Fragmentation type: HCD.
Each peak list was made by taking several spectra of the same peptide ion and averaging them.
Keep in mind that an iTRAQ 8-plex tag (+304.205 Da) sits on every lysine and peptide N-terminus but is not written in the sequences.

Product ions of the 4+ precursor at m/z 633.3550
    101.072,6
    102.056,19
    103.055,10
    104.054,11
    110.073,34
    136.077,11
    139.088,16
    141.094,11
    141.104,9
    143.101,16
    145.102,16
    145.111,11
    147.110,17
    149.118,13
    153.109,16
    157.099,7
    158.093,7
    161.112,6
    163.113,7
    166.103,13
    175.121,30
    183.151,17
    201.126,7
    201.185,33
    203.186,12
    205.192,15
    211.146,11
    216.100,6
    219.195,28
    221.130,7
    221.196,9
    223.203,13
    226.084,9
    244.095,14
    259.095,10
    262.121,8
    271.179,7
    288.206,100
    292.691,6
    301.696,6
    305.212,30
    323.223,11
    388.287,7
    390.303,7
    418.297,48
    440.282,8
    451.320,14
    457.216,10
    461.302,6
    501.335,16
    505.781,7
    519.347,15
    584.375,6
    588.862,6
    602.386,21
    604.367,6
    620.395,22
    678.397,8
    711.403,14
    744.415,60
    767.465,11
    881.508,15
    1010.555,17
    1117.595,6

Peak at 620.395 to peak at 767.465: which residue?
A residue mass of 147.068, that of phenylalanine (F), matches the observed gap of 147.070.

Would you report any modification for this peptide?
No modifications to list.

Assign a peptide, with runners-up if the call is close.
LTTFNEVNMKPIMDLR (99%)

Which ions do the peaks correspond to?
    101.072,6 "?"
    102.056,19 "Imm-E"
    103.055,10 "?"
    104.054,11 "Imm-M"
    110.073,34 "?"
    136.077,11 "?"
    139.088,16 "?"
    141.094,11 "?"
    141.104,9 "?"
    143.101,16 "?"
    145.102,16 "?"
    145.111,11 "?"
    147.110,17 "?"
    149.118,13 "?"
    153.109,16 "?"
    157.099,7 "?"
    158.093,7 "y1-NH3"
    161.112,6 "?"
    163.113,7 "?"
    166.103,13 "?"
    175.121,30 "y1"
    183.151,17 "internal PI-CO"
    201.126,7 "?"
    201.185,33 "?"
    203.186,12 "?"
    205.192,15 "?"
    211.146,11 "internal PI"
    216.100,6 "internal NE-CO"
    219.195,28 "?"
    221.130,7 "?"
    221.196,9 "?"
    223.203,13 "?"
    226.084,9 "internal NE-H2O"
    244.095,14 "internal NE"
    259.095,10 "?"
    262.121,8 "internal FN"
    271.179,7 "y2-NH3"
    288.206,100 "y2"
    292.691,6 "?"
    301.696,6 "?"
    305.212,30 "tag ion"
    323.223,11 "?"
    388.287,7 "?"
    390.303,7 "a1"
    418.297,48 "b1"
    440.282,8 "?"
    451.320,14 "?"
    457.216,10 "internal PIMD"
    461.302,6 "?"
    501.335,16 "b2-H2O"
    505.781,7 "?"
    519.347,15 "b2"
    584.375,6 "?"
    588.862,6 "y7 2+"
    602.386,21 "b3-H2O"
    604.367,6 "?"
    620.395,22 "b3"
    678.397,8 "internal NMK"
    711.403,14 "y9 2+"
    744.415,60 "y6"
    767.465,11 "b4"
    881.508,15 "b5"
    1010.555,17 "b6"
    1117.595,6 "?"

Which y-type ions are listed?
y1, y2, y6, y7 and y9.

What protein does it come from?
Dihydrolipoyllysine-residue succinyltransferase component of 2-oxoglutarate dehydrogenase complex (sucB, P0AFG6), residues 202 to 217.

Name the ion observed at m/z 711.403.
Peak m/z 711.403 -> y9 2+: the last 9 residues (NMKPIMDLR), charge 2+.

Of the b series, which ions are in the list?
b1, b2, b3, b4, b5 and b6.